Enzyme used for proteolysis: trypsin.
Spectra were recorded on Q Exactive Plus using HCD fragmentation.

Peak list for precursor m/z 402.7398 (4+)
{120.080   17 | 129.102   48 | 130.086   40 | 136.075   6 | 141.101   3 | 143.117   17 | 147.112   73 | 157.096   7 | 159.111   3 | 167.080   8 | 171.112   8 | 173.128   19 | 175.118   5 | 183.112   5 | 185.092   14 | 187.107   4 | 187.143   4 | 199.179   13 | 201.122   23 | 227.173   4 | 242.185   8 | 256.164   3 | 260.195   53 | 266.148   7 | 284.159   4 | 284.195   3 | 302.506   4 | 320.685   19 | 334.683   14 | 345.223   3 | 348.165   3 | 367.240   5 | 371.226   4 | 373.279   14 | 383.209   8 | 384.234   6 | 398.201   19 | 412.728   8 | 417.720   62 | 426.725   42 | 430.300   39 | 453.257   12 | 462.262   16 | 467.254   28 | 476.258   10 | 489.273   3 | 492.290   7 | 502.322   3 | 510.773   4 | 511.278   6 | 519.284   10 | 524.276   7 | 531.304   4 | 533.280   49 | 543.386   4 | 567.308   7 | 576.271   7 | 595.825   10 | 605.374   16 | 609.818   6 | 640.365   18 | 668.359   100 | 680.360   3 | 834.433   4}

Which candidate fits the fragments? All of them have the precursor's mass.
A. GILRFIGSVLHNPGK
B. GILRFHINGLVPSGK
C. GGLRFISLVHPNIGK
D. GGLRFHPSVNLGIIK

Answer D: GGLRFHPSVNLGIIK. Match counts for b and y ions: 3 for A, 3 for B, 4 for C and 14 for D.

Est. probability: 99%
Interpreted peaks: b6 at 668.359 | y1 at 147.112 | b8-H2O^2 at 417.720 | y2 at 260.195 | b10^2 at 533.280 | y1-H2O at 129.102 | b8^2 at 426.725 | y1-NH3 at 130.086 | y4 at 430.300 | b9-H2O^2 at 467.254 | internal PSVN at 398.201 | a6 at 640.365 | internal GL-CO at 143.117 | imm(F) at 120.080 | y3 at 373.279 | internal PS at 185.092 | b6^2 at 334.683 | internal II-CO at 199.179 | b9^2 at 476.258 | internal GL at 171.112 | internal PS-H2O at 167.080 | y2-H2O at 242.185 | b7^2 at 383.209 | internal PS-CO at 157.096 | internal PSV-H2O at 266.148 | b10-H2O^2 at 524.276 | b4 at 384.234 | b12-NH3^2 at 609.818 | y3^2 at 187.143 | b5 at 531.304 | internal SV at 187.107 | internal PSV at 284.159 | b8-H2O at 834.433 | internal II at 227.173 | y5 at 543.386 | internal LGI at 284.195 | internal SV-CO at 159.111